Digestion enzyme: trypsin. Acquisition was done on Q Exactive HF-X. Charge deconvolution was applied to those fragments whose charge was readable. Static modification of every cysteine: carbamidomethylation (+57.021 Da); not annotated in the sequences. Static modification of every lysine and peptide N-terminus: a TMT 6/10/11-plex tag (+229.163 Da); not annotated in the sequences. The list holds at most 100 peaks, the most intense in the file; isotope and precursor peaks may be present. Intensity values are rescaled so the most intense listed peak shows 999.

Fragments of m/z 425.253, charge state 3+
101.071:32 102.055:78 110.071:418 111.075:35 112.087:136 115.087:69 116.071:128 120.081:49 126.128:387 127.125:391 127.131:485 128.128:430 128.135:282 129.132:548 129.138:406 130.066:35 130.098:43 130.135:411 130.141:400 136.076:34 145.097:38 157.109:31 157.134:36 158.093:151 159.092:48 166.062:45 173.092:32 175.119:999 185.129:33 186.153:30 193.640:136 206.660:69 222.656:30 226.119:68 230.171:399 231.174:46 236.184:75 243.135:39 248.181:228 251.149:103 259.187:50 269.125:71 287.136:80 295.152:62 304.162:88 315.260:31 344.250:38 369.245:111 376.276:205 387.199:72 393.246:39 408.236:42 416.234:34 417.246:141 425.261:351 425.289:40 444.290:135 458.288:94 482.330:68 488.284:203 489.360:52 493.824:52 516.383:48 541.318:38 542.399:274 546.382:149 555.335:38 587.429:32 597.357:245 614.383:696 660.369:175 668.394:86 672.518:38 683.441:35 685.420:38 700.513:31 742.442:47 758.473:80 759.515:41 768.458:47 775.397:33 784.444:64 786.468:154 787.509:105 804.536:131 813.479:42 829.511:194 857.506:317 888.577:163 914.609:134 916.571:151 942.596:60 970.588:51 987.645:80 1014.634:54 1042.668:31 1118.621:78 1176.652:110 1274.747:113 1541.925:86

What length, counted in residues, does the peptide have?
Number of residues: 9.

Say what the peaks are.
175.119 → y_1
304.162 → y_2
417.246 → y_3
488.284 → y_4
660.369 → y_6
775.397 → y_7
193.640 → b_1^2+
614.383 → b_3
685.420 → b_4
786.468 → b_5
857.506 → b_6
970.588 → b_7
157.109 → y_1-H2O
158.093 → y_1-NH3
287.136 → y_2-NH3
482.330 → b_2-NH3
597.357 → b_3-NH3
668.394 → b_4-NH3
768.458 → b_5-H2O
541.318 → b_8-H2O^2+
758.473 → a_5
829.511 → a_6
942.596 → a_7
102.055 → E immonium
112.087 → R-NH3 immonium
230.171 → whole tag
126.128 → reporter
127.125 → reporter
127.131 → reporter
128.128 → reporter
128.135 → reporter
129.132 → reporter
129.138 → reporter
130.135 → reporter
130.141 → reporter
231.174 → whole tag 13C

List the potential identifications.
RLDATALER
How sure: very strong

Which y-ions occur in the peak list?
y1, y2, y3, y4, y6 and y7.

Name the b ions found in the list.
b1, b3, b4, b5, b6 and b7.

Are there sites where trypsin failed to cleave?
No cut occurred after R1, so the count is 1.